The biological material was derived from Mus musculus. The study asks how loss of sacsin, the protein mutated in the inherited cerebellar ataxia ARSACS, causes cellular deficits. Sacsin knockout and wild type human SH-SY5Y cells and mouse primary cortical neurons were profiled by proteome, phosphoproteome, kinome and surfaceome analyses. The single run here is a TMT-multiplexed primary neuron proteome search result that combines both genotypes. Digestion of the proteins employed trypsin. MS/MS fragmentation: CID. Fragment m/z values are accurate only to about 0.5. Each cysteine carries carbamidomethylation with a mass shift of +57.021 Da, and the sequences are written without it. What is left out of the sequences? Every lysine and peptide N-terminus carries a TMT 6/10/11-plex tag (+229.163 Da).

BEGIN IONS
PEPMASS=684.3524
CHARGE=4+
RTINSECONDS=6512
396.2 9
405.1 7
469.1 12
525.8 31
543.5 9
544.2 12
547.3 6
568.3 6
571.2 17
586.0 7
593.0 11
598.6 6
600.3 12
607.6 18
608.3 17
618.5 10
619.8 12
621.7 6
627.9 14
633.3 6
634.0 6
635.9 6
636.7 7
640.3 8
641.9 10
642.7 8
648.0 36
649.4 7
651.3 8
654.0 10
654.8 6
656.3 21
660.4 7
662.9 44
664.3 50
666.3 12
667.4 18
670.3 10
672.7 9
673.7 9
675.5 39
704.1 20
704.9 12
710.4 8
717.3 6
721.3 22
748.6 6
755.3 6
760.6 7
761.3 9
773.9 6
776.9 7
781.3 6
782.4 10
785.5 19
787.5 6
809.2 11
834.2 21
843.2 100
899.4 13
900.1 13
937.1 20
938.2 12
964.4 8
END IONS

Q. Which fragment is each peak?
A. 664.3 = y11++, 721.3 = y12++, 785.5 = y13++, 843.2 = y14++, 899.4 = y15++, 809.2 = b5+, 525.8 = b7++, 648.0 = b9++

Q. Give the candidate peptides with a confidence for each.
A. DFTSEQIDEILQNHTEIVFAR
Conf.: 0.99
Next best: -

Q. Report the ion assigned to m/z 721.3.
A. m/z 721.3 = y12++; the last 12 residues (ILQNHTEIVFAR), charge 2+.

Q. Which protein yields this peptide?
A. Sodium/potassium-transporting ATPase subunit alpha-3 (Atp1a3, Q6PIC6), residues 662 to 682.

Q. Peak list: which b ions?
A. b5, b7 and b9.